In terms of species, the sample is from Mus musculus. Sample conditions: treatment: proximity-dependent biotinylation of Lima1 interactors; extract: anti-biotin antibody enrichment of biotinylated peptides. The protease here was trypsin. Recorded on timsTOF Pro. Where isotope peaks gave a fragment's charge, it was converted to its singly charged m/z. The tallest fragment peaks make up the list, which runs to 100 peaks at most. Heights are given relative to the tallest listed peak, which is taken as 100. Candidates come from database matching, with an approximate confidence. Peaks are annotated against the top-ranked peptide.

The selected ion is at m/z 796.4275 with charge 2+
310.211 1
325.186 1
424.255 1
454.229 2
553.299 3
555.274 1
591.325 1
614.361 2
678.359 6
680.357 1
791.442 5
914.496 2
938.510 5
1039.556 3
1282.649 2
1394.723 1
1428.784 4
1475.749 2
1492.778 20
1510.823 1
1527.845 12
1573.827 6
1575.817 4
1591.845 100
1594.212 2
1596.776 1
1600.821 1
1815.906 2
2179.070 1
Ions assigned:
310.211,b3
325.186,internal-PIN
424.255,b4
454.229,internal-PINE
553.299,b5
555.274,internal-PINET
591.325,y5
614.361,y6-CH4SO
678.359,y6
791.442,y7
914.496,b8
938.510,y8
1039.556,y9
1282.649,y11
1428.784,y13-CH4SO
1475.749,y13-NH3
1492.778,y13
1591.845,precursor
ID: VPINETFISM(ox)VIGR (99%)
Formula: C71H118N18O21S; Intensity explained: 83%; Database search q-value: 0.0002; Protein match: WASH complex subunit 5 (Washc5, Q8C2E7); Location: 215-228; Precursor neutral mass: 1590.840 Da; Residues the ladder does not order: P2-I3, M10-R14